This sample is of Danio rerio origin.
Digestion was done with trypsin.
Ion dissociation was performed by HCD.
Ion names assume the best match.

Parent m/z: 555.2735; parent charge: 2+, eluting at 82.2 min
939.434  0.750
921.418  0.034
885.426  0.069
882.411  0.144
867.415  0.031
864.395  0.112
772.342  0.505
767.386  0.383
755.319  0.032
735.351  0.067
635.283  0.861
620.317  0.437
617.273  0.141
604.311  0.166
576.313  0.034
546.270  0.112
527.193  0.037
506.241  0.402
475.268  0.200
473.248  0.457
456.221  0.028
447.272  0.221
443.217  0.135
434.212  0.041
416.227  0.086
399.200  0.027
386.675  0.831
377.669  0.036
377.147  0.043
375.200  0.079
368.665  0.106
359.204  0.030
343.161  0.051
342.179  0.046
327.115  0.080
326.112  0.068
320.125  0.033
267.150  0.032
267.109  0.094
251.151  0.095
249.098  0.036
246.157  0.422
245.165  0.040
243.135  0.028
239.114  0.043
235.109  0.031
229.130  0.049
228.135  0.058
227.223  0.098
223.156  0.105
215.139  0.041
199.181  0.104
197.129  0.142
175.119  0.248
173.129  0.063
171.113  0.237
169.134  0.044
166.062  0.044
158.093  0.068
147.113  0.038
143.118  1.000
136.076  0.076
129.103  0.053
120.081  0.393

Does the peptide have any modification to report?
No, none to report.

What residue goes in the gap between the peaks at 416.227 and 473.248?
The observed gap, 57.021, agrees with the residue mass of glycine (G), 57.021.

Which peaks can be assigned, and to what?
y1+ 175.119
y3+ 359.204
y4+ 416.227
y5+ 473.248
y6+ 620.317
y7+ 767.386
y8+ 882.411
y9+ 939.434
b2+ 171.113
b3+ 228.135
b4+ 343.161
y1-NH3+ 158.093
y3-NH3+ 342.179
y4-NH3+ 399.200
y5-NH3+ 456.221
y8-H2O+ 864.395
y9-H2O+ 921.418
a2+ 143.118
p-H2O++ 546.270
internal GDF 320.125
immonium F 120.081

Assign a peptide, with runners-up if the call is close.
GIGDFFGGPSR (confident)

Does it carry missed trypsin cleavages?
Missed sites: 0.